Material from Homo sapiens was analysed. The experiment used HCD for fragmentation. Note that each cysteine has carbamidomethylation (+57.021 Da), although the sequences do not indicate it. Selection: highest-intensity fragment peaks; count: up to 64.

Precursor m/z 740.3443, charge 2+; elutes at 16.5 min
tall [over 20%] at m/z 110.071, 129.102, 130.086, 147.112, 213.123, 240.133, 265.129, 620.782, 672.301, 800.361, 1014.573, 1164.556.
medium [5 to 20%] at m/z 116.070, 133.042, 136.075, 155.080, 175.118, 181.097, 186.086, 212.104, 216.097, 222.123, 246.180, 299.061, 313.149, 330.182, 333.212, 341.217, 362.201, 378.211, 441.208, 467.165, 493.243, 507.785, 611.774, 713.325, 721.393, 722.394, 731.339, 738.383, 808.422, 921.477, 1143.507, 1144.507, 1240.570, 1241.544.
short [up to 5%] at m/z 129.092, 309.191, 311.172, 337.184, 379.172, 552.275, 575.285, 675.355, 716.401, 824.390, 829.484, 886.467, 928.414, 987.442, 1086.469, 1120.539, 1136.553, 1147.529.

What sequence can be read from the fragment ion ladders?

Precursor neutral mass is 1478.674 Da (m/z 740.3443, charge state 2+).

From a start of water plus a proton (19.018), the y ions read from the C-terminal end:
y1 147.112: +128.094 = K
y2 246.180: +99.068 = V
y3 333.212: +87.032 = S
y4 493.243: +160.031 = C(+57.02)
y6 713.325: +220.082 = a gap, perhaps G + Y
y7 800.361: +87.036 = S
y8 928.414: +128.053 = Q
y? 1143.507: +215.093 = a gap, perhaps N + T, or Q + S
y? 1240.570: +97.063 = P
Delta mass, final y ion to intact peptide (MH+): 239.11 = an unresolved gap

The b ladder begins at 1.007 (a proton) and is read from the N-terminus:
b? 240.133: +239.126 = an unresolved gap
b? 337.184: +97.051 = P
b? 552.275: +215.091 = a gap, perhaps N + T, or Q + S
b? 824.390: +272.115 = an unresolved gap
b? 987.442: +163.052 = Y

From b 824.390, y 713.325 and the neutral mass: 57.03 = G

These steps get as far as <gap 239.126>P<gap 215.091>QSGYCSVK, leaving the gaps open.

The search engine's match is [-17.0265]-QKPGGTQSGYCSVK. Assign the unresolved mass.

[-17.0265]-QK accounts for the 239.126 gap (calc. 239.127).
GGT accounts for the 215.091 gap (calc. 215.091).
Peptide mass: 1478.682 Da (calculated).

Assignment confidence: very high, 99%
Ion assignments:
mz,ion
129.102,y1-H2O
130.086,y1-NH3
133.042,imm. C(cam)
136.075,imm. Y
147.112,y1
212.104,internal-PGG
216.097,internal-GGT
222.123,b2-H2O
240.133,b2
246.180,y2
309.191,a3
313.149,internal-PGGT
333.212,y3
337.184,b3
441.208,internal-PGGTQ
493.243,y4
552.275,b6
611.774,y12-H2O^2
620.782,y12^2
713.325,y6
731.339,prec-H2O^2
800.361,y7
824.390,b9
928.414,y8
987.442,b10
1143.507,y11
1144.507,y11 iso1
1240.570,y12